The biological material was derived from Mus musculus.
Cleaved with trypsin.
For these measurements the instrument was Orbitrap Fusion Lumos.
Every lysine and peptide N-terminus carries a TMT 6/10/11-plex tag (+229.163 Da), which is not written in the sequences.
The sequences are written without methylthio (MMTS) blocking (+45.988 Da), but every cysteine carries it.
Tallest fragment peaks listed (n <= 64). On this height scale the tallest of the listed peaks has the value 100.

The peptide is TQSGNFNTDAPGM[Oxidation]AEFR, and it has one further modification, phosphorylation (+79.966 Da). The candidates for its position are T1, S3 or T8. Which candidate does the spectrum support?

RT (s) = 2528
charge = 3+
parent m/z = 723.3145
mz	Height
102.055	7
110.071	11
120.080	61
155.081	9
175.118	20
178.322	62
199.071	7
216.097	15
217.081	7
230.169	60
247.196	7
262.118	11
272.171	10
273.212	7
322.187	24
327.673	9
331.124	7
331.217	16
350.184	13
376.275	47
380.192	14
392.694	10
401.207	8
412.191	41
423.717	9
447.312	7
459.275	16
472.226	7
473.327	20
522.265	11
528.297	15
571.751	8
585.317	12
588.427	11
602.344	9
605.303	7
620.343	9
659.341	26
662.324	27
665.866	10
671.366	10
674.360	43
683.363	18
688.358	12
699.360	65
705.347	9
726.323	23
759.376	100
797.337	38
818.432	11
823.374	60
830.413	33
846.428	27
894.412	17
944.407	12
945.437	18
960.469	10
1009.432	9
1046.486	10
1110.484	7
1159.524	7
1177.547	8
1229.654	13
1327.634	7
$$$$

The peptide is TQS[Phospho]GNFNTDAPGM[Oxidation]AEFR; the site is S3. With the modification on S3 there is a fit to b1 at 331.217 and b2 at 459.275; with it on T1 there is not. For b5 at 797.337, b6 at 944.407 and y10 at 1110.484, S3 gives a match and placement on T8 gives none.

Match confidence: 99%
Ions assigned:
  175.118 y1
  322.187 y2
  522.265 y4
  726.323 y6
  823.374 y7
  412.191 y7++
  894.412 y8
  1009.432 y9
  1110.484 y10
  331.217 b1
  459.275 b2
  797.337 b5
  944.407 b6
  605.303 y5-CH4SO
  662.324 y6-CH4SO
  759.376 y7-CH4SO
  380.192 y7-CH4SO++
  830.413 y8-CH4SO
  945.437 y9-CH4SO
  1046.486 y10-CH4SO
  528.297 b3-H3PO4
  585.317 b4-H3PO4
  699.360 b5-H3PO4
  846.428 b6-H3PO4
  960.469 b7-H3PO4
  331.124 internal NTD
  102.055 imm(E)
  120.080 imm(F)
  230.169 whole tag